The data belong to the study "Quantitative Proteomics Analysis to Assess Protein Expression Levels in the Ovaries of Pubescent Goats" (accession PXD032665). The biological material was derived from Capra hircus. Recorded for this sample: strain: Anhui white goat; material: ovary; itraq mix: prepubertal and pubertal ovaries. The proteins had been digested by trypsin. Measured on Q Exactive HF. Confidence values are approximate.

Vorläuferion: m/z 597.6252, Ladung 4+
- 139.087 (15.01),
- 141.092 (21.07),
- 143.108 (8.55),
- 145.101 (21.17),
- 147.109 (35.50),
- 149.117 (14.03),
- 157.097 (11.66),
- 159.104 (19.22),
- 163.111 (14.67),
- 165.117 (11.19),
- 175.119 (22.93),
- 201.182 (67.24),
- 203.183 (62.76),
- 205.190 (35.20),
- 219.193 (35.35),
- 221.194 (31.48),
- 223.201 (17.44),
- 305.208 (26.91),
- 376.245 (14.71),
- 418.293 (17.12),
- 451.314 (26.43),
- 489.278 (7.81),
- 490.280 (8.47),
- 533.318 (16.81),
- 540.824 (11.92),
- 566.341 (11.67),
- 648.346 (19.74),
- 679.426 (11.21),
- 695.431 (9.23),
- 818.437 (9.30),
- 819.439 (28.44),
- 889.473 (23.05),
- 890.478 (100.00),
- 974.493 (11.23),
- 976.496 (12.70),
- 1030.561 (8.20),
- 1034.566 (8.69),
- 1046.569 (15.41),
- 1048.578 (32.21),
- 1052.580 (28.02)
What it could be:
1. [+304.2054]-IDDK[+304.2054]PVK[+304.2054]IDK[+304.2054] - 0.90
Modified residues: an iTRAQ 8-plex tag on the N-terminus, an iTRAQ 8-plex tag on K4, an iTRAQ 8-plex tag on K7 and an iTRAQ 8-plex tag on K10
Molecular formula: C80[13C]28H187N25[15N]4O29
Calculated mass: 2386.4870 Da
Precursor error: -6.4 ppm
Explained intensity: 16%
Bonds covered: 7 of 9
Precursor neutral mass: 2386.472 Da
Order not shown by the fragments: P5-K7
Ion assignments: cleaved tag = 305.208, b1 = 418.293, y1 = 451.314, b2 = 533.318, b4²⁺ = 540.824, y2 = 566.341, b3 = 648.346, y3 = 679.426